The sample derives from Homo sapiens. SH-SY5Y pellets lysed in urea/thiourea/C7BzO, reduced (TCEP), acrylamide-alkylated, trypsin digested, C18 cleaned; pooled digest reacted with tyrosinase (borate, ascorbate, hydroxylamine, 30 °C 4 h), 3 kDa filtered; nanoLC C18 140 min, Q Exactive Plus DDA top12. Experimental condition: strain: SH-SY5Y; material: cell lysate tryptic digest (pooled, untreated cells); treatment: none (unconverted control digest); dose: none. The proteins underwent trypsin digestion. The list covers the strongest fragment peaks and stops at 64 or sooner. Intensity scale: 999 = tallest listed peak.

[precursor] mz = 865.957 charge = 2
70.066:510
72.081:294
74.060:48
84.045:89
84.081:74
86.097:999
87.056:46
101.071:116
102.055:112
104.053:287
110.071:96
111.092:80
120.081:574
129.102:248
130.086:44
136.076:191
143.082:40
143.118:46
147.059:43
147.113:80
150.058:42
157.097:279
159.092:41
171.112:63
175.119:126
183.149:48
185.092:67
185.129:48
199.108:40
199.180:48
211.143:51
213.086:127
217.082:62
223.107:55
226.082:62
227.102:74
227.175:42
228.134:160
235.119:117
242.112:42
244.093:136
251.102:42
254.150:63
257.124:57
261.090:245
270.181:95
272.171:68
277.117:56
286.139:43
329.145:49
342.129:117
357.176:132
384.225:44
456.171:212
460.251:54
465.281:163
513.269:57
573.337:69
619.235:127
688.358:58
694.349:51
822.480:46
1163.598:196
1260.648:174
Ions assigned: y1 at 175.12; y4 at 460.25; y6 at 694.35; b1 at 157.10; b2 at 270.18; b3 at 384.23; b4 at 513.27; a1 at 129.10; internal GLD at 286.14; internal INE at 357.18; imm(P) at 70.07; imm(T) at 74.06; imm(E-H2O) at 84.05; imm(L/I) at 86.10; imm(N) at 87.06; imm(E) at 102.06; imm(Y) at 136.08
Best match: [Carbamyl]-IINEPTAAAIAYGLDR (40%)
Measured neutral mass: 1729.899 Da